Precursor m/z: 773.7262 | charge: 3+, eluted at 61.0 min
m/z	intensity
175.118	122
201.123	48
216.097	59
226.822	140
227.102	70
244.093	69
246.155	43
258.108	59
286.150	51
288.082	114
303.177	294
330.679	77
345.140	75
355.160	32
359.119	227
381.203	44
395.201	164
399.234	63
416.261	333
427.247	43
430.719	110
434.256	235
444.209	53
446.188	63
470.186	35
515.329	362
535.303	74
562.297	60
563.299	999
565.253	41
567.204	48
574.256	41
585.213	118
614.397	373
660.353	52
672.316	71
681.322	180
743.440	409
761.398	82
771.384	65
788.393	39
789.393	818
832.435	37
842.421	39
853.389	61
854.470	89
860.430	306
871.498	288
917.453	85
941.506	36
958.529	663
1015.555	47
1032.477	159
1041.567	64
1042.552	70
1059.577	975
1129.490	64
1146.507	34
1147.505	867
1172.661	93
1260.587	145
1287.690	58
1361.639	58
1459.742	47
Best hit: [+304.2071]-EEPEAGDDITSQEVVLGAR [confident, 99%]
Molecular formula: C91[13C]7H160N24[15N]2O38 | Mass error: +0.2 ppm | Bond coverage: 18 of 18 | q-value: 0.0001 | Protein match: Porin (Bd0459, Q6MQK7) | Protein positions: 322-340 | Measured neutral mass: 2318.157 Da | Stretches of unproven order: none
Annotation: y1 = 175.12, SQ internal = 216.10, EP internal = 227.10, AGD internal = 244.09, y2 = 246.16, QE internal = 258.11, y3-NH3 = 286.15, GDD internal = 288.08, y3 = 303.18, SQE internal = 345.14, PEAG internal = 355.16, AGDD internal = 359.12, y4-NH3 = 399.23, y4 = 416.26, y8-H2O^2 = 427.25, b1 = 434.26, SQEV internal = 444.21, TSQE internal = 446.19, PEAGD internal = 470.19, y5 = 515.33, a2 = 535.30, b2 = 563.30, PEAGDD internal = 585.21, y6 = 614.40, b3 = 660.35, y7 = 743.44, a4 = 761.40, b4-H2O = 771.38, b4 = 789.39, a5 = 832.44, b5-H2O = 842.42, y8-NH3 = 854.47, b5 = 860.43, y8 = 871.50, b6 = 917.45, y9-NH3 = 941.51, y9 = 958.53, b7 = 1032.48, y10-H2O = 1041.57, y10-NH3 = 1042.55, y10 = 1059.58, b8-H2O = 1129.49, b8 = 1147.51, y11 = 1172.66, b9 = 1260.59, y12 = 1287.69, b10 = 1361.64, y14 = 1459.74

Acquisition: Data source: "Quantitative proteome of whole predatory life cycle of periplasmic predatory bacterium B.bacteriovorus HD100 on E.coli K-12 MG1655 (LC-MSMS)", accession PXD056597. Sampled organism(s): Bdellovibrio bacteriovorus HD100. Sample conditions: strain: HD100 and K-12 MG1655; material: cell pellet; genotype: wild type; medium: Ca/HEPES buffer. Protein digestion was performed with trypsin. Source instrument: Orbitrap Fusion Lumos.